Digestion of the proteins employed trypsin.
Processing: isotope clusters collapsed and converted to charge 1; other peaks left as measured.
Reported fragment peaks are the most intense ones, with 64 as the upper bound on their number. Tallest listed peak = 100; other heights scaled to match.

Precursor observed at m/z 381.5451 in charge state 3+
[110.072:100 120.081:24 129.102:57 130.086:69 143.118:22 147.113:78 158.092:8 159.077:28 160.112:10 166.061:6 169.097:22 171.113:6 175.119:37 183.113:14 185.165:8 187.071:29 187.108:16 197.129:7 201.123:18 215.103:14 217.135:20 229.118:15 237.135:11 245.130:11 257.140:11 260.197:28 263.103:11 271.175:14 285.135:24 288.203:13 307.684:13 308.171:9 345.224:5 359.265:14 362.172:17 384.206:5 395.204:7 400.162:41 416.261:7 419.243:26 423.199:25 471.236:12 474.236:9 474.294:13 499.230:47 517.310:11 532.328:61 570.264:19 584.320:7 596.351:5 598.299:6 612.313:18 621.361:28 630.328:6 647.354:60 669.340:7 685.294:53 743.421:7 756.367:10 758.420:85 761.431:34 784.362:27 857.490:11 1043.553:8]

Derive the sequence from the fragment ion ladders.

For the precursor at m/z 381.5451 in charge state 3+, the neutral mass is 1141.613 Da.

From a start of water plus a proton (19.018), the y ions read from the C-terminal end:
y1 147.113: +128.095 = K
y2 260.197: +113.084 = L/I
y3 359.265: +99.068 = V
y4 474.294: +115.029 = D
y5 621.361: +147.067 = F
y6 758.420: +137.059 = H
y7 857.490: +99.070 = V
y? 1043.553: +186.063 = tentatively W, or A + D, or E + G, order unknown
Mass difference, last y ion to MH+: 99.07 = V

Start at 1.007 (a proton) and follow the b series from the N-terminus:
b2 215.103: +214.096 = tentatively D + V, order unknown
b? 669.340: +454.237 = a gap that this step does not resolve
b? 784.362: +115.022 = D
Gap between the last b ion and the whole peptide (MH+, less water): 340.25 = a gap that this step does not resolve

b 215.103 plus y 1043.553 differs from the neutral mass plus two protons by 115.03 = D
b 215.103 plus y 857.490 differs from the neutral mass plus two protons by 71.04 = A

Answer: the peptide is VDAVHFDVLK, with calculated mass 1141.613 Da. These steps cannot tell L from I.

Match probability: 99%
Marked peaks: 110.07 [imm(H)], 120.08 [imm(F)], 129.10 [y1-H2O], 130.09 [y1-NH3], 147.11 [y1], 187.11 [a2], 215.10 [b2], 260.20 [y2], 308.17 [int AVH], 359.27 [y3], 362.17 [int FDV], 384.21 [int VHF], 400.16 [int HFD], 423.20 [int DAVH], 474.29 [y4], 499.23 [int VHFD], 621.36 [y5], 669.34 [b6], 756.37 [a7], 758.42 [y6], 784.36 [b7], 857.49 [y7], 1043.55 [y9]